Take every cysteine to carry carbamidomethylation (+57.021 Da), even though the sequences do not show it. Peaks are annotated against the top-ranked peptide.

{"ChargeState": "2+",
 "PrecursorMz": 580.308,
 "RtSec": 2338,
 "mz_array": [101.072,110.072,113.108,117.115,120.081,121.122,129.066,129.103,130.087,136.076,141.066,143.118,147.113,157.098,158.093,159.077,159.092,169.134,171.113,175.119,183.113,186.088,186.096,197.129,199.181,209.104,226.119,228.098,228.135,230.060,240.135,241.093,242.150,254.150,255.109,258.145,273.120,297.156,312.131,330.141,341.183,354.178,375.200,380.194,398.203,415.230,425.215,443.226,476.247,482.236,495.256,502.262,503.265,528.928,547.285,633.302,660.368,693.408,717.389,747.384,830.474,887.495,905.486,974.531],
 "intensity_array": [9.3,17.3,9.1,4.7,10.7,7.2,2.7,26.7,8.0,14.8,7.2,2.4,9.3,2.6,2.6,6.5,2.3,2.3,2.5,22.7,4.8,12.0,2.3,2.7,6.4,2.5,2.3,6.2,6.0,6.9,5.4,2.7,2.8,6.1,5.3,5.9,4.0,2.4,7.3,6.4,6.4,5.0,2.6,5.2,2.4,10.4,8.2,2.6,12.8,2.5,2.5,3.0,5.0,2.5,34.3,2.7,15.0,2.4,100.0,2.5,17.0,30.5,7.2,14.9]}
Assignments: y1 175.119; y3 375.200; y4 476.247; y5 547.285; y6 660.368; y7 717.389; y8 830.474; y9 887.495; y10 974.531; b3 186.088; b4 273.120; b5 330.141; b6 443.226; b4-H2O 255.109; b5-H2O 312.131; b6-H2O 425.215; b7-H2O 482.236; a3 158.093; a6 415.230; int GA-CO 101.072; int GA 129.066; int AS-H2O 141.066; int GL-CO 143.118; int AS 159.077; int GL 171.113; int GLG 228.135; int SGL-H2O 240.135; int GLA 242.150; int SGL 258.145
Best hit: GGASGLGLATAER
ID confidence: 99%
Elemental formula: C47H82N16O18
Calculated mass: 1158.5993 Da
Bond coverage: 9 of 12
From protein: 3-hydroxyacyl-CoA dehydrogenase type-2 (HSD17B10, Q99714)
Location: 17-29
Protein's organism: Homo sapiens

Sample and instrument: The specimen is from Homo sapiens. Sample conditions: material: kidney tissue; method: LC-MS/MS, Q Exactive HF. Fragmentation was carried out by HCD.